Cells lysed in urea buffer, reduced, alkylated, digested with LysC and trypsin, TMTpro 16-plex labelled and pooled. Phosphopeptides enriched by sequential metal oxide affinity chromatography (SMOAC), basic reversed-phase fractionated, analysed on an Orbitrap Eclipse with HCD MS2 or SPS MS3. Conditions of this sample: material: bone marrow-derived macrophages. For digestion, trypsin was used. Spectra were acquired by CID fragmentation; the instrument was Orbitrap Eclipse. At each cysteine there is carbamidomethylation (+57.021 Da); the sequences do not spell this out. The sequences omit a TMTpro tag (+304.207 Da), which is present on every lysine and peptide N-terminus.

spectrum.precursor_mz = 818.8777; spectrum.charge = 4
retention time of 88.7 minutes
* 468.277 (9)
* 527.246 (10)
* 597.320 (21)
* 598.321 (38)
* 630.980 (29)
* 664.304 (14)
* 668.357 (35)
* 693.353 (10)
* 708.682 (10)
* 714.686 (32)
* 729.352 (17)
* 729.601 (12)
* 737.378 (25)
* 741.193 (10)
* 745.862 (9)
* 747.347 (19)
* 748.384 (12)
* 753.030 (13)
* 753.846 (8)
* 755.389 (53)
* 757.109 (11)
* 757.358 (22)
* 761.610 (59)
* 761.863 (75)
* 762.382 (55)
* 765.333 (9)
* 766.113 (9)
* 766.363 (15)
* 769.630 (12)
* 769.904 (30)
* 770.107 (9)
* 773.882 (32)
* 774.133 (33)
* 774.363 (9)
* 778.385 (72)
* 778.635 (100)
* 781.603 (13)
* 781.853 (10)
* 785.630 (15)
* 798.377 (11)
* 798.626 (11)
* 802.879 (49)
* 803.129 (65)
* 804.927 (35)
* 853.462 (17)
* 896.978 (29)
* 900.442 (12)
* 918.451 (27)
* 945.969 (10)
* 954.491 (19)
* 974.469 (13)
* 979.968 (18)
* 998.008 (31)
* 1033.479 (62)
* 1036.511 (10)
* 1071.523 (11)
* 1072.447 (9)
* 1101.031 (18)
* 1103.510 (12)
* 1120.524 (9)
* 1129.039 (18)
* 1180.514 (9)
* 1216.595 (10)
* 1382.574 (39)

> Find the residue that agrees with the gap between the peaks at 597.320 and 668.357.
The interval measures 71.037 and matches alanine (A), residue mass 71.037.

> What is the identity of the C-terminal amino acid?
Leucine or isoleucine, L/I.

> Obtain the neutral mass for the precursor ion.
Applying (m/z − 1.00728) × 4 yields 3271.482 Da.

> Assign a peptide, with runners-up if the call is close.
YEASYDM[+15.9949]SDSGKLES[+79.9663]LQHHEEL, very high

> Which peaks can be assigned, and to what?
b1+ 468.277, y4+ 527.246, b2+ 597.320, y13+++ 630.980, y5+ 664.304, b3+ 668.357, b4-H2O+ 737.378, y16+++ 747.347, b4+ 755.389, precursor-CH4SO++++ 802.879, precursor-CH4SO++++ iso1 803.129, y12-H3PO4++ 853.462, y13-H3PO4++ 896.978, b5-H2O+ 900.442, b5+ 918.451, y13++ 945.969, y14-H3PO4++ 954.491, y8-H3PO4+ 974.469, b12++ 979.968, y15-H3PO4++ 998.008, b6+ 1033.479, b13++ 1036.511, y16-H3PO4++ 1071.523, y8+ 1072.447, b14++ 1101.031, y9-H3PO4+ 1103.510, y16++ 1120.524, y17-H3PO4++ 1129.039, b7+ 1180.514, y10-H3PO4+ 1216.595, b9+ 1382.574